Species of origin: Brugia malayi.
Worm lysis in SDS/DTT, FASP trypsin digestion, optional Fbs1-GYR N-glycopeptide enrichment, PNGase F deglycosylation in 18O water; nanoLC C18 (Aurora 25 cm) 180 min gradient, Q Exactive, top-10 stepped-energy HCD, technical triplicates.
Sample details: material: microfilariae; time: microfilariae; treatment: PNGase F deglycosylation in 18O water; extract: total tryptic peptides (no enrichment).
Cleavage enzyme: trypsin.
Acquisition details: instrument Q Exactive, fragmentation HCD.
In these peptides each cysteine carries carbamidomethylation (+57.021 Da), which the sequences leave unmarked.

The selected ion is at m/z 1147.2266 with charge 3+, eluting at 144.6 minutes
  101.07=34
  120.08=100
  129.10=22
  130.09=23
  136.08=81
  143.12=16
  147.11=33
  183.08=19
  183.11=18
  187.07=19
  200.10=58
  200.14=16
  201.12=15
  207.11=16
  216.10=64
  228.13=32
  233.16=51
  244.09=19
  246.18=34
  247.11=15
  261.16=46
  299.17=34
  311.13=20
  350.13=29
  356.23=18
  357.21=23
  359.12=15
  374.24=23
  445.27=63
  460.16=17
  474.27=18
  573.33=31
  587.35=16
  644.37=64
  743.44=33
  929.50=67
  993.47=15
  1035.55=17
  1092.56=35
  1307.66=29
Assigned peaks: y1 +K at 147.11 | y2 +V at 246.18 | y3 +Q at 374.24 | y4 +A at 445.27 | y5 +Q at 573.33 | y6 +A at 644.37 | y7 +V at 743.44 | y9 +GE at 929.50 | y10 +Y at 1092.56 | y12 +SQ at 1307.66 | b2 +IF at 261.16 | b5 +VGG at 474.27 | b6 +I at 587.35 | b10 at 1035.55 | y1-H2O at 129.10 | y1-NH3 at 130.09 | y3-H2O at 356.23 | y3-NH3 at 357.21 | a2 at 233.16 | internal VT-H2O at 183.11 | internal GE at 187.07 | internal AQ at 200.10 | internal QV-CO at 200.14 | internal VT at 201.12 | internal TN at 216.10 | internal QV at 228.13 | internal NE at 244.09 | internal VAQ at 299.17 | internal AYD at 350.13 | internal NED at 359.12 | internal TNED at 460.16 | imm Q at 101.07 | imm F at 120.08 | imm Y at 136.08
Call: IFVGGIAYDVTNEDLSQYFSQYGEVAQAQVK
Probability: 0.90
PTMs: none; Elemental formula: C156H231N37O51; Calculated monoisotopic mass: 3438.6620 Da; Bond coverage: 14 of 30; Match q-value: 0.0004; Protein match: BMA-SQD-1 (bma-sqd-1, A0A0K0JQX1); Residues: 40-70; Neutral mass: 3438.658 Da